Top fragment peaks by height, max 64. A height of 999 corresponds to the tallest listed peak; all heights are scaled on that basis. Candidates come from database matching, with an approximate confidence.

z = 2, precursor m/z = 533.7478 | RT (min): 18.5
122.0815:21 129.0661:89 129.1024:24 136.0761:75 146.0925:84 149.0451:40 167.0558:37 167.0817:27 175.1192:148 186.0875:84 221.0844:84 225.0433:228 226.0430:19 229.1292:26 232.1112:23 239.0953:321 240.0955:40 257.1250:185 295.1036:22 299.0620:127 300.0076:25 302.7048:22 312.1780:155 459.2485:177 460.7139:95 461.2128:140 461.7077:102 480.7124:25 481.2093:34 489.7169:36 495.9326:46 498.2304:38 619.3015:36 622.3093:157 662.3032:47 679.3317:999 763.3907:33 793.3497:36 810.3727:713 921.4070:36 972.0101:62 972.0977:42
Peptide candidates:
- AGQMGYFHR - very strong, 99%
Modified residues: none
Theoretical neutral mass: 1065.4814 Da
Mass error: -0.4 ppm
Share of listed intensity explained: 64%
Bonds covered: 8 of 8
From protein: Ribosomal protein L3 (SS50377_14282, V6LM36)
Protein's organism: Spironucleus salmonicida
Measured neutral mass: 1065.481 Da
Annotation:
122.0815 21 unknown
129.0661 89 b(2)
129.1024 24 unknown
136.0761 75 immonium Y
146.0925 84 unknown
149.0451 40 unknown
167.0558 37 unknown
167.0817 27 unknown
175.1192 148 y(1)
186.0875 84 internal GQ
221.0844 84 unknown
225.0433 228 unknown
226.0430 19 unknown
229.1292 26 a(3)
232.1112 23 unknown
239.0953 321 unknown
240.0955 40 b(3)-NH3
257.1250 185 b(3)
295.1036 22 unknown
299.0620 127 unknown
300.0076 25 unknown
302.7048 22 unknown
312.1780 155 y(2)
459.2485 177 y(3)
460.7139 95 unknown
461.2128 140 unknown
461.7077 102 unknown
480.7124 25 unknown
481.2093 34 unknown
489.7169 36 y(8)-NH3^2
495.9326 46 unknown
498.2304 38 y(8)^2
619.3015 36 unknown
622.3093 157 y(4)
662.3032 47 y(5)-NH3
679.3317 999 y(5)
763.3907 33 unknown
793.3497 36 y(6)-NH3
810.3727 713 y(6)
921.4070 36 y(7)-NH3
972.0101 62 unknown
972.0977 42 unknown

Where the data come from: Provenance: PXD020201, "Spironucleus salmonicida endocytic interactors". Source species: Spironucleus salmonicida. Sample details: extract: native anti-HA co-immunoprecipitation eluate. Protein cleavage by trypsin. MS used: Orbitrap Fusion Lumos.